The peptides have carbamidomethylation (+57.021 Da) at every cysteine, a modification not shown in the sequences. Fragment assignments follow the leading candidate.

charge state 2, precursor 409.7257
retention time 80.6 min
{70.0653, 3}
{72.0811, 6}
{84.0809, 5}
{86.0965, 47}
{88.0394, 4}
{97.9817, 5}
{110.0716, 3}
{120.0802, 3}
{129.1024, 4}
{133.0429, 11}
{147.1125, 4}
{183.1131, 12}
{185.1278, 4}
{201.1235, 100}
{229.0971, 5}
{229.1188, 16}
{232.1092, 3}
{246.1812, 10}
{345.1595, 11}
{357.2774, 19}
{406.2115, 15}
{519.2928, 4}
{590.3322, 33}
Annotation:
ion	m/z
y1	147.11
y2	246.18
y3	406.21
y4	519.29
y5	590.33
b2	229.12
y1-H2O	129.10
a1	88.04
a2	201.12
int LA	185.13
int AIC	345.16
immonium V	72.08
immonium K-NH3	84.08
immonium L/I	86.10
immonium C(cam)	133.04
Top hit: DLAICVK
Confidence: near certain
Mods: only the fixed ones
Calculated mass: 817.4368 Da
Error: +0.1 ppm
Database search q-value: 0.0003
Protein: Isocitrate dehydrogenase [NADP] (idh-1, H9G2T4)
Residues: 397-403
Species: Caenorhabditis elegans
Observed mass: 817.437 Da
Order not fixed by the main ion series: D1-L2

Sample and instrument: Organism: Caenorhabditis elegans. Recorded for this sample: material: whole animals, neuronal proteins labelled by TurboID; genotype: pkc-1(nj3) loss of function; pan-neuronal TurboID; time: young adult; extract: streptavidin-enriched proteins, total peptides. The digesting enzyme was trypsin. The mass spectrometer used was Q Exactive HF, with HCD as the fragmentation method.